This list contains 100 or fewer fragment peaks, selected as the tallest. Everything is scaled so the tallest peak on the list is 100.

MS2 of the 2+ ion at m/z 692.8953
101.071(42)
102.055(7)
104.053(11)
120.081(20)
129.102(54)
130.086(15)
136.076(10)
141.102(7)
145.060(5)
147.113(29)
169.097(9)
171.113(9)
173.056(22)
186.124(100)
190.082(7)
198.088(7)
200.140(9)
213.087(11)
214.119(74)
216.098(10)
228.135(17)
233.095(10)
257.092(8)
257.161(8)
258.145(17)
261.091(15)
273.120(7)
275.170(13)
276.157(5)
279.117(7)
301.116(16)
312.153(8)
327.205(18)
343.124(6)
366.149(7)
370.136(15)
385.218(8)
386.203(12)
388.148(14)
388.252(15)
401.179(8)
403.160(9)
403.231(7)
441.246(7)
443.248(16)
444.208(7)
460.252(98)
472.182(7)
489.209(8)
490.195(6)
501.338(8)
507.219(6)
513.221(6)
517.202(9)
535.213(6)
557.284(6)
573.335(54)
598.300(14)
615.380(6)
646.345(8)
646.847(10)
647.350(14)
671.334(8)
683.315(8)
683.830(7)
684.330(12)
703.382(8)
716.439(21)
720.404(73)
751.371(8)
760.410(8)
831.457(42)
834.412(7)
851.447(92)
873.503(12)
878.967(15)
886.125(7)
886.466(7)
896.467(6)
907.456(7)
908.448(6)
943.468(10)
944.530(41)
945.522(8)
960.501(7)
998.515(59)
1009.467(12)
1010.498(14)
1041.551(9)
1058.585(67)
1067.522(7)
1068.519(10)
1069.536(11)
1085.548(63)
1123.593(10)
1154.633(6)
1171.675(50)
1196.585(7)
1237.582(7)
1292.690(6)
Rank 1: NVINLDTNIIQK
Reliability: about even
Runners-up: NVINLDTNIQIK (less likely)
What each peak is for the first candidate: 147.113 -> y1 | 275.170 -> y2 | 388.252 -> y3 | 501.338 -> y4 | 615.380 -> y5 | 716.439 -> y6 | 831.457 -> y7 | 944.530 -> y8 | 1058.585 -> y9 | 1171.675 -> y10 | 214.119 -> b2 | 327.205 -> b3 | 441.246 -> b4 | 129.102 -> y1-H2O | 130.086 -> y1-NH3 | 257.161 -> y2-H2O | 258.145 -> y2-NH3 | 1041.551 -> y9-NH3 | 1154.633 -> y10-NH3 | 186.124 -> a2 | 444.208 -> int. NLDT | 101.071 -> imm. Q

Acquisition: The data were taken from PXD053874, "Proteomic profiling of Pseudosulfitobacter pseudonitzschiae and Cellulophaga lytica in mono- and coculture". The study's record names Cellulophaga lytica and Pseudosulfitobacter pseudonitzschiae. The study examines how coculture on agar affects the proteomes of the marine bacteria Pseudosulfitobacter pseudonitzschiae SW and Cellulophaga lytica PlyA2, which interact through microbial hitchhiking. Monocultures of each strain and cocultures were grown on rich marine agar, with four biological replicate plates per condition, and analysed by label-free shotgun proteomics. Sample conditions: material: cells from agar colonies; medium: RMAR agar (1.2% agar). Proteolytic enzyme: trypsin. Measured on Orbitrap Exploris 480 (HCD).